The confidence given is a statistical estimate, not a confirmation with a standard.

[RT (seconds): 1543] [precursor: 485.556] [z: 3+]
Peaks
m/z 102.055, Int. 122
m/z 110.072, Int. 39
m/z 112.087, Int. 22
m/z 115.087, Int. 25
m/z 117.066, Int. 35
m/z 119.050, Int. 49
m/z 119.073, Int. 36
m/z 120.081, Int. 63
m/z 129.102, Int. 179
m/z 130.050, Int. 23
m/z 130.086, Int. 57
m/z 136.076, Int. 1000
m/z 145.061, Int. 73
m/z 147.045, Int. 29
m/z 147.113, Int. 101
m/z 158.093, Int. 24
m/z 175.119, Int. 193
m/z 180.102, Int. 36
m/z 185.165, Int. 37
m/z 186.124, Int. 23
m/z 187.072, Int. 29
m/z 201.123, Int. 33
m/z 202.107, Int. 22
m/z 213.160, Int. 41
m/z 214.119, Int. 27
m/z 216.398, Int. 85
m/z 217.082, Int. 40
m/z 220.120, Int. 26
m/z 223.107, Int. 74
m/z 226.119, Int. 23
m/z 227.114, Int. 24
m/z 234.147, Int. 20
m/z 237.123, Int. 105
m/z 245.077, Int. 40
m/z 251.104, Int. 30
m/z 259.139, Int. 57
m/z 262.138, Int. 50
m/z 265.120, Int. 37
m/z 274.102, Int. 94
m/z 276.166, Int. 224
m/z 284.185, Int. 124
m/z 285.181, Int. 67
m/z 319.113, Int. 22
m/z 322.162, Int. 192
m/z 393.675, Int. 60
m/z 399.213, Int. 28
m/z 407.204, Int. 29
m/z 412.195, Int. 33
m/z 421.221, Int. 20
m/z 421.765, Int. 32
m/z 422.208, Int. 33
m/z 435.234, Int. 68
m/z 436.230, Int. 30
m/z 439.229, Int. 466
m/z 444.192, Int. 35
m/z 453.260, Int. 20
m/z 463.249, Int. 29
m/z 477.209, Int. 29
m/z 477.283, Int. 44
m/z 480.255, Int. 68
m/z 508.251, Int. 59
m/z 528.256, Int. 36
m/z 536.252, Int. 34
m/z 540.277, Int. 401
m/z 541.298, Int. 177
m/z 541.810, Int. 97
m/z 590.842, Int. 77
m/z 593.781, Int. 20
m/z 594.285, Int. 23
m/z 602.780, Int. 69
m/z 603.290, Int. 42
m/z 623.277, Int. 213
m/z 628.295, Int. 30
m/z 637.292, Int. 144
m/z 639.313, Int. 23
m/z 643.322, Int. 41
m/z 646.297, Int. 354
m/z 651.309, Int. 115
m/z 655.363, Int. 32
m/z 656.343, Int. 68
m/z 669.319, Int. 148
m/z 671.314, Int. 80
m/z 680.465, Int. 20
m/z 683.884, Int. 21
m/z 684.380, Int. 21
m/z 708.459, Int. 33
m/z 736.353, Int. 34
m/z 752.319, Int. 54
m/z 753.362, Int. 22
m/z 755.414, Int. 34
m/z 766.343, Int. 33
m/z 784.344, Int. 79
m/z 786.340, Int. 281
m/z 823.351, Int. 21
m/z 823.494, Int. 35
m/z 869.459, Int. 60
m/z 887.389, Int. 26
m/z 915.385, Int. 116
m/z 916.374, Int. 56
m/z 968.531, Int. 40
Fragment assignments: 102.06 = Imm-E, 112.09 = Imm-R-NH3, 136.08 = Imm-Y, 158.09 = y1-NH3, 175.12 = y1, 217.08 = int(DE-CO), 220.12 = y3(2+), 223.11 = a2, 237.12 = int(TY-CO), 245.08 = int(DE), 251.10 = b2, 259.14 = y2-NH3, 265.12 = int(TY), 276.17 = y2, 393.68 = b6(2+), 407.20 = b3, 421.22 = y3-H2O, 422.21 = y3-NH3, 439.23 = y3, 480.26 = a4, 508.25 = b4, 540.28 = y4, 593.78 = y9-H2O(2+), 594.29 = y9-H2O(2+) M+1, 602.78 = y9(2+), 637.29 = y10-H2O(2+), 643.32 = a5, 646.30 = y10(2+), 651.31 = y5-H2O, 669.32 = y5, 671.31 = b5, 766.34 = y6-H2O, 784.34 = y6, 786.34 = b6, 887.39 = a7, 915.39 = b7
Top candidate: YSRTYDETYTR, 99%
Elemental formula: C63H91N17O23 | Protein match: Protein phosphatase 1 regulatory subunit 12A (Ppp1r12a, Q9DBR7) | Location: 756-766 | Stretches of unproven order: none

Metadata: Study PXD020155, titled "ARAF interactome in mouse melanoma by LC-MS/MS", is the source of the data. The sample material stems from Mus musculus. NP40 lysis; anti-ARAF immunoprecipitation with protein-A magnetic beads; on-bead trypsin/LysC digestion; C18 StageTip desalting; nanoLC on a 50 cm C18 column; Q Exactive HF-X, data-dependent top-20 HCD, label-free. Recorded for this sample: strain: NRAS-mutated mouse melanoma cells; material: cultured melanoma cells; medium: HAM F-12 with 10% fetal bovine serum; extract: anti-ARAF immunoprecipitation, on-bead tryptic digest. The digestion used trypsin. The fragmentation method was HCD, and the measurements were made on Q Exactive HF-X.